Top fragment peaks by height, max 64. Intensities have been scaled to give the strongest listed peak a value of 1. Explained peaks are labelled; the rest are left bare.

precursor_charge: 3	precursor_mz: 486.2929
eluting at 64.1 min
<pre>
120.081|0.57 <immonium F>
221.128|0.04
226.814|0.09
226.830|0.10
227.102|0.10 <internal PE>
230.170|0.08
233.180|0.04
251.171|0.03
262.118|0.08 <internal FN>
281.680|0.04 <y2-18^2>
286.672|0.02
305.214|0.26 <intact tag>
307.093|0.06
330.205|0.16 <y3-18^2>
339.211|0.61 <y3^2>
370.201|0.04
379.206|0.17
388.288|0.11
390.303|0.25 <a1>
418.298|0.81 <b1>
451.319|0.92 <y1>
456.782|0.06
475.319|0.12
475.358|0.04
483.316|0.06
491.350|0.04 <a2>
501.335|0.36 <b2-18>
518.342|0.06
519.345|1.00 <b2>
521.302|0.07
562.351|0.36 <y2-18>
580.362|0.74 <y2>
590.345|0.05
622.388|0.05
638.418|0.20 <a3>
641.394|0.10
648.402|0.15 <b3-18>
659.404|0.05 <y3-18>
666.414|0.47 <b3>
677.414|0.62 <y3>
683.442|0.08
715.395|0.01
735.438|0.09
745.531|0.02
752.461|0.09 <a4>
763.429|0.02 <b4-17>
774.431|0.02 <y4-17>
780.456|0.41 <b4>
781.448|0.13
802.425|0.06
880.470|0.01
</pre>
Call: [+304.2071]-ITFNPEK[+304.2071] (98%)
Precursor error: -1.0 ppm; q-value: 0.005; From protein: Peptide methionine sulfoxide reductase MsrA (msrA, Q6MP12); Residues: 92-98; Residues the ladder does not order: none

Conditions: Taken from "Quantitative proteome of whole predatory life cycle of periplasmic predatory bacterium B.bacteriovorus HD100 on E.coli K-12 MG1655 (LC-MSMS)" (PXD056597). Sample: Bdellovibrio bacteriovorus HD100. Sample conditions: strain: HD100 and K-12 MG1655; material: cell pellet; genotype: wild type; medium: Ca/HEPES buffer. The digest was prepared with trypsin. Instrument of acquisition: Orbitrap Fusion Lumos.